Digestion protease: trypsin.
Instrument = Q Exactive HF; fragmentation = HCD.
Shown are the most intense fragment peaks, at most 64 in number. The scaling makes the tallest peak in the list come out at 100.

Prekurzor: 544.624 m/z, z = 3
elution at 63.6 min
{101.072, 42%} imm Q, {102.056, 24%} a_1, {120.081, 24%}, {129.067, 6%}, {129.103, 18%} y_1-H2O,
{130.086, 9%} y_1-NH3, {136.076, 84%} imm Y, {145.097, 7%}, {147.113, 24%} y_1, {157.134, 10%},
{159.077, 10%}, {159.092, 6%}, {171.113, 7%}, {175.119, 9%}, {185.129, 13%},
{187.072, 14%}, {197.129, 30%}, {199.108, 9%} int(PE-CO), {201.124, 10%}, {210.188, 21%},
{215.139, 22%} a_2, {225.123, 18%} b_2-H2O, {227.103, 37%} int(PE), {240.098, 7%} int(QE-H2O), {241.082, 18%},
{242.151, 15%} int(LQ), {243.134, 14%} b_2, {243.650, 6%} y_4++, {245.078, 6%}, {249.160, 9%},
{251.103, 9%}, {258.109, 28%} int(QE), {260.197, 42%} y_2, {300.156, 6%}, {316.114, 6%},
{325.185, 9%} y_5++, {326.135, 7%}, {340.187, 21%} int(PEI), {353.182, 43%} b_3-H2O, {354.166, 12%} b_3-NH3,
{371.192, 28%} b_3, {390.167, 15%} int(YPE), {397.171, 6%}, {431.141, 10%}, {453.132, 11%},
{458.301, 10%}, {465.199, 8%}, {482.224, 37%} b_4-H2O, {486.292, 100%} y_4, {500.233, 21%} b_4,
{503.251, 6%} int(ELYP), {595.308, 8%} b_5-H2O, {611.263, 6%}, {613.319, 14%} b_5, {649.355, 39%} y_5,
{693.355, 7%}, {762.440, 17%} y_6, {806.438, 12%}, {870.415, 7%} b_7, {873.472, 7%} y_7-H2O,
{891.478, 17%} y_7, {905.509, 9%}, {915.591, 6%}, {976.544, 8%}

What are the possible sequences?
ELQELQELYPEIK [near certain, 99%]

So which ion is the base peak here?
You are looking at y_4 at m/z 486.292, which corresponds to the last 4 residues (PEIK), charge 1+.